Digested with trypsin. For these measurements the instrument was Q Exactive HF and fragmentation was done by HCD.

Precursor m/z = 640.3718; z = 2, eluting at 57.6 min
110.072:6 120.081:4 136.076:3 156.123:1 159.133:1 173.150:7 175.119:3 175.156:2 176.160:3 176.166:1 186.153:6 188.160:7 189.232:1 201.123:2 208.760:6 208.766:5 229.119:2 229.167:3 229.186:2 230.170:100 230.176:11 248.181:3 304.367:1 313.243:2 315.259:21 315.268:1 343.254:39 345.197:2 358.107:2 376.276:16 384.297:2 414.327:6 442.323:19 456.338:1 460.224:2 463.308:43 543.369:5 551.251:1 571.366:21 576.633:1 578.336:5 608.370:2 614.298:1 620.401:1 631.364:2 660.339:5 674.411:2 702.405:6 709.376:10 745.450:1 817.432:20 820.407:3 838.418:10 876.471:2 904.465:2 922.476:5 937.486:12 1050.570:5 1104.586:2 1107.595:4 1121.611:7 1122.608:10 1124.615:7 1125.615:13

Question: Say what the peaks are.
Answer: [(230.170, "tag ion"), (463.308, "y2"), (343.254, "b1"), (571.366, "b3"), (315.259, "a1"), (817.432, "b5"), (442.323, "b2"), (376.276, "y1"), (937.486, "y6"), (838.418, "y5"), (709.376, "y4"), (702.405, "b4"), (414.327, "a2"), (543.369, "a3"), (578.336, "y3"), (820.407, "y5-H2O"), (229.119, "VE internal"), (674.411, "a4"), (201.123, "VE-CO internal"), (876.471, "a6"), (904.465, "b6"), (631.364, "prec-H2O 2+")]

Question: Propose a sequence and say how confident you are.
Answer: (+229.16)-LVEMDSK(+229.16)
Conf.: very high
Close rivals: none in contention

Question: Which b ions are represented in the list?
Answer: b1, b2, b3, b4, b5 and b6.

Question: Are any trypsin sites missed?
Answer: No.